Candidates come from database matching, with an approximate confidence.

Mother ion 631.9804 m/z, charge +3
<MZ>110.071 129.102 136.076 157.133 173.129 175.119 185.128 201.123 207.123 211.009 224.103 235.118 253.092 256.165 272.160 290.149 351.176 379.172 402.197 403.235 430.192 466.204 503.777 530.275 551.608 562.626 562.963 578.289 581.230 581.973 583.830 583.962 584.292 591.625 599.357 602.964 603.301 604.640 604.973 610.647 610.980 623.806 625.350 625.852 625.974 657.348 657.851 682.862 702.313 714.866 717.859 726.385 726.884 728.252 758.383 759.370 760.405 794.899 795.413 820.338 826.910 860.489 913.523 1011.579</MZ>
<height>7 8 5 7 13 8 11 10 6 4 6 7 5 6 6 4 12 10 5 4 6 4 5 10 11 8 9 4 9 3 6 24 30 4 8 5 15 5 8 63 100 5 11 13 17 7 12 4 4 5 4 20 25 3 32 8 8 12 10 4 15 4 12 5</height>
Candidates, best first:
1. SGPHSDM(+15.99)PRPEVSLGGVR, probability 0.90
Molecular formula: C78H128N26O27S
Mass error: +1.6 ppm
Intensity explained: 61%
Bond coverage: 8 of 17
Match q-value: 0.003
Protein's organism: Burkholderia thailandensis
Fragment assignments:
mz,ion
110.071,imm H
175.119,y1+
224.103,b3-H2O+
351.176,a4+
379.172,b4+
466.204,b5+
551.608,y15+++
581.230,b6+
583.830,y11++
583.962,y16+++
584.292,y16+++ isotope
602.964,y17+++
610.647,precursor-CH4SO+++
610.980,precursor-CH4SO+++ isotope
625.350,y12-CH4SO++
625.852,y12-CH4SO++ isotope
625.974,precursor-H2O+++
657.348,y12++
682.862,y13-CH4SO++
714.866,y13++
726.385,y14-CH4SO++
726.884,y14-CH4SO++ isotope
758.383,y14++
826.910,y15++

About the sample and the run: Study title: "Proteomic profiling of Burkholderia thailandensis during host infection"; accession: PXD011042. Species listed for the study: Homo sapiens and Burkholderia thailandensis. Digestion was done with trypsin. Instrument = Q Exactive.